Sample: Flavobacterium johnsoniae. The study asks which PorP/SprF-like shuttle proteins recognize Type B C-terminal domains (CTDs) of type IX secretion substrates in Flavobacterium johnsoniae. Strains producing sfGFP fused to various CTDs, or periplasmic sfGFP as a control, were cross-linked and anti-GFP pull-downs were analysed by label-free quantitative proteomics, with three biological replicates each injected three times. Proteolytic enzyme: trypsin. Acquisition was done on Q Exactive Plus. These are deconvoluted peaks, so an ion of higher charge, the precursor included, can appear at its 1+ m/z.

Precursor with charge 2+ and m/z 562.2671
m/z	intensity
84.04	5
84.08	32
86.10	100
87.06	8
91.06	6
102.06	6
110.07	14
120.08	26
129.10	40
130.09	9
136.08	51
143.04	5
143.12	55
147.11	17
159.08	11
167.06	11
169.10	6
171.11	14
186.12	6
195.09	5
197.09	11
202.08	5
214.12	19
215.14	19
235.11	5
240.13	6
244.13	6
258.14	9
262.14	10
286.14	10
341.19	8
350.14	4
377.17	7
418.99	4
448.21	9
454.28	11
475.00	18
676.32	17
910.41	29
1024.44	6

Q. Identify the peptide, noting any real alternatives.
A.
- VNSFDLADS[Formyl]K, 0.90

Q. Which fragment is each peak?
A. 147.11 = y1; 262.14 = y2; 377.17 = y3; 448.21 = y4; 910.41 = y8; 214.12 = b2; 129.10 = y1-H2O; 130.09 = y1-NH3; 244.13 = y2-H2O; 197.09 = b2-NH3; 186.12 = a2; 202.08 = NS internal; 235.11 = SF internal; 350.14 = SFD internal; 84.08 = imm K-NH3; 86.10 = imm L/I; 87.06 = imm N; 120.08 = imm F

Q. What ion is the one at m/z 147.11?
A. Assignment for m/z 147.11: y1, i.e. the last residue (K), charge 1+.

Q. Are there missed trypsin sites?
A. It has none.

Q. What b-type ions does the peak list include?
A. b2.

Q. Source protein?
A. Lipocalin-like domain-containing protein (BKM63_02675, A0A1J7BY77), residues 64 to 73 (other genes whose proteins hold it: 1).